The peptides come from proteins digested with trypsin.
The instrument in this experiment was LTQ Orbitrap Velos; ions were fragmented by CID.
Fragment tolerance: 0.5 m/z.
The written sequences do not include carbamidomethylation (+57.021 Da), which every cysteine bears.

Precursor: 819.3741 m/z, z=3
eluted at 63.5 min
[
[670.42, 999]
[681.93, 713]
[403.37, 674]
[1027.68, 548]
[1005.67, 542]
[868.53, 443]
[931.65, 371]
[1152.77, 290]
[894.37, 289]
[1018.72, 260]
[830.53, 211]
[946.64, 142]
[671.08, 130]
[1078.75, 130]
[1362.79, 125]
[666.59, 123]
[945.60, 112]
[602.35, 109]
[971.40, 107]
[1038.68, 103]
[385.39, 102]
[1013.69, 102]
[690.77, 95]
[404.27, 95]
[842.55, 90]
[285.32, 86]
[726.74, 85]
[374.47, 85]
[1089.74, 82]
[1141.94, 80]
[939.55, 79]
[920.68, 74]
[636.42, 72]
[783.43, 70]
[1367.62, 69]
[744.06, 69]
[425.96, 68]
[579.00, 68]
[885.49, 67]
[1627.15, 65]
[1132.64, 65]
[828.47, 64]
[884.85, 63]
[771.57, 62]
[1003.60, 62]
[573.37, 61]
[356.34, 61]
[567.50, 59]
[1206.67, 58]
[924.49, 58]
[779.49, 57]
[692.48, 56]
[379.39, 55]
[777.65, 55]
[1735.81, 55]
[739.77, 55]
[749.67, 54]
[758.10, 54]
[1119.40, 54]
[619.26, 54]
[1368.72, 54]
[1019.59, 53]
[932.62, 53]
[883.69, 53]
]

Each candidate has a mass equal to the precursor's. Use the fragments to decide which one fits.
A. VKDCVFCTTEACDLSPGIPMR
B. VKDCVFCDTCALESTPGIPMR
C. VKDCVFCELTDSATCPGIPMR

The peptide is VKDCVFCELTDSATCPGIPMR (C). Matches among the b and y ions: 10 for A, 11 for B and 15 for C.

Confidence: 99%
Identified fragments: 403.37 = y3, 573.37 = y5, 670.42 = y6, 830.53 = y7, 931.65 = y8, 1089.74 = y10, 602.35 = b5, 749.67 = b6, 1038.68 = b8, 1367.62 = b11, 894.37 = b15++, 971.40 = b17++, 1027.68 = b18++, 1141.94 = b20++, 385.39 = y3-H2O, 1018.72 = b18-H2O++, 1132.64 = b20-H2O++, 404.27 = y3 13C, 932.62 = y8 13C, 1368.72 = b11 13C